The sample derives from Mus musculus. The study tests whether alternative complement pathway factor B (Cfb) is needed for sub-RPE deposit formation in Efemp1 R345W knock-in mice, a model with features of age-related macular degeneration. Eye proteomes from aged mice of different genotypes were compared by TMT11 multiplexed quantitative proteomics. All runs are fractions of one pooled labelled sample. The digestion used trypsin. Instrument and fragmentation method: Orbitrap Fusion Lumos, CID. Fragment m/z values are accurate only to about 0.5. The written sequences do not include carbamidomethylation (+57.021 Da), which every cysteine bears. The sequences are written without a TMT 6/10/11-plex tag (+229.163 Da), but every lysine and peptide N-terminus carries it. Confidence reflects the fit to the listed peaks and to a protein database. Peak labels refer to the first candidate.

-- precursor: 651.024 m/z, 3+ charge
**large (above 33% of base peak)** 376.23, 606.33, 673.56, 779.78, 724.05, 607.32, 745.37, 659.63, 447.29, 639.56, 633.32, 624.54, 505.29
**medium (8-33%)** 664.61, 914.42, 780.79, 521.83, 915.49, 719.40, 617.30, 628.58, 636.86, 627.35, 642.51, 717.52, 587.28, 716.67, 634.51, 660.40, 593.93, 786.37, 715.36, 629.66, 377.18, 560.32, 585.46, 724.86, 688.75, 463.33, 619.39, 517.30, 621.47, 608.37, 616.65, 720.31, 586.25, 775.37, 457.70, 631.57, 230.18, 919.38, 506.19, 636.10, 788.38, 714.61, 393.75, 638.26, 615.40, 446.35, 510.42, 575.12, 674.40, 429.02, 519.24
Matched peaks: y1 +K (376.23); y2 +E (505.29); y3 +T (606.33); y4 +I (719.40); y6(2+) +QW[+3.9949] (519.24); b5 (786.37); b6 +Q (914.42); b6(2+) (457.70); b7(2+) +Q (521.83); b9(2+) +W[+3.9949]I (673.56); b10(2+) +T (724.05); b9-18(2+) (664.61); y1+i (377.18); y2+i (506.19); y4+i (720.31)
Ranking: {"EANELQQW[+3.9949]ITEK": "90%"}
Mods: oxidation to kynurenine on W8; Molecular formula: C80[13C]8H141N19[15N]2O28; Calculated mass: 1950.0464 Da; Explained intensity: 34%; Source protein: Spectrin alpha chain, non-erythrocytic 1 (Sptan1, P16546); Precursor neutral mass: 1950.050 Da; Stretches of unproven order: E1-L5